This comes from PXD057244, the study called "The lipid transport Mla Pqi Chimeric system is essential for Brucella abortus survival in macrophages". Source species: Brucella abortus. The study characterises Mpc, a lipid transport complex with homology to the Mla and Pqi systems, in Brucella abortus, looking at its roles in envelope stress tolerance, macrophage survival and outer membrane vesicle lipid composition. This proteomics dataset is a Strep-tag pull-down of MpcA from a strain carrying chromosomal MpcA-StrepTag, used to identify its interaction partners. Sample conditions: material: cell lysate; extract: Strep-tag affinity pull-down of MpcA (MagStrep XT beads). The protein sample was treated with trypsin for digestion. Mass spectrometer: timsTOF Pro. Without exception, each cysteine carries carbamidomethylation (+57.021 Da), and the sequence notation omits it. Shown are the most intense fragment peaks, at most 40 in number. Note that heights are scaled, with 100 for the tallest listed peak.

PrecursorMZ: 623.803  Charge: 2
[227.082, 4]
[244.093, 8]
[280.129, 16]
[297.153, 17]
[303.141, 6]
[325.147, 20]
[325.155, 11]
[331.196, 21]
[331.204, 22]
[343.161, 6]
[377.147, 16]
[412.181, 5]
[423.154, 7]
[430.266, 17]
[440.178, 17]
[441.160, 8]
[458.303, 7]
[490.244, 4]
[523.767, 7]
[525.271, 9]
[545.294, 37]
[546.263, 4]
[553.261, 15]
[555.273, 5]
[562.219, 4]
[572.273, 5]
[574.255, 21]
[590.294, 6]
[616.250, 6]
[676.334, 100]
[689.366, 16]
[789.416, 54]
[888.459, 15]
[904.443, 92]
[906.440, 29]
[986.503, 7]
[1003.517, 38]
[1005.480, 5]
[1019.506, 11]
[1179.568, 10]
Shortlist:
1) ENVDLMDVSPK: 99%
Modified residues: none
Molecular formula: C52H87N13O20S
Monoisotopic mass: 1245.5911 Da
Bonds covered: 7 of 10
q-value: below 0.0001
Protein's organism: Brucella abortus
Neutral mass: 1245.591 Da
Labelled peaks: 244.093 [b2] | 325.147 [b3-H2O] | 331.196 [y3] | 343.161 [b3] | 430.266 [y4] | 440.178 [b4-H2O] | 441.160 [b4-NH3] | 545.294 [y5] | 553.261 [b5-H2O] | 676.334 [y6] | 789.416 [y7] | 904.443 [y8] | 1003.517 [y9]